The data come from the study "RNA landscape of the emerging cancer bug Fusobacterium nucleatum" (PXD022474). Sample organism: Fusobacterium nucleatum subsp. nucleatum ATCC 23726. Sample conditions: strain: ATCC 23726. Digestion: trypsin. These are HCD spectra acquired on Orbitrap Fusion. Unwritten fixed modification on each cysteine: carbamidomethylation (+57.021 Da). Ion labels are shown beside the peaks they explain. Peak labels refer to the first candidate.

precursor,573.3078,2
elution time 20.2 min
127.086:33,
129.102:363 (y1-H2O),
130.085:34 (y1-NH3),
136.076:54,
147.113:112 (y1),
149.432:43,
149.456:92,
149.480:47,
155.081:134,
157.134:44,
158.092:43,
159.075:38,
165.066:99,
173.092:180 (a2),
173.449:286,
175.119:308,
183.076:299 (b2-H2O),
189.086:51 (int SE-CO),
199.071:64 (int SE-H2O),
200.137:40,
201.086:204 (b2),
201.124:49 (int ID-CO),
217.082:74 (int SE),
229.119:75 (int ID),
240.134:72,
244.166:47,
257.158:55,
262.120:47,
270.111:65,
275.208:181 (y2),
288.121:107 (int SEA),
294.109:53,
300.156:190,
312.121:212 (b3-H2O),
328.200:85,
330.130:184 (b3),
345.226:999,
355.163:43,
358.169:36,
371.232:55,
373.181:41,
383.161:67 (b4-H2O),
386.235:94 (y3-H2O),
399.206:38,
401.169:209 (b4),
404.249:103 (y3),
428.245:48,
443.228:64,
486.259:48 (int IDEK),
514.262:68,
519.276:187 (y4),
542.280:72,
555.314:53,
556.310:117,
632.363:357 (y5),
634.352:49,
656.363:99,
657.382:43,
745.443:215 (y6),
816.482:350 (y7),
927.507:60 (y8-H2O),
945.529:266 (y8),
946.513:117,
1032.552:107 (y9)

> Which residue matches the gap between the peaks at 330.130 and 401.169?
Gap of 71.039 observed, consistent with residue mass 71.037 for alanine (A).

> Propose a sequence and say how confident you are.
[+42.0106]-ASEAIIDEKK
Match probability: 85%
Not ruled out: something unlisted (confidence 15%)

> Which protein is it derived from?
Multifunctional fusion protein (msrB, D5RDT2), residues 340 to 349.

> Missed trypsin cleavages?
Count: 1. Location: after K9.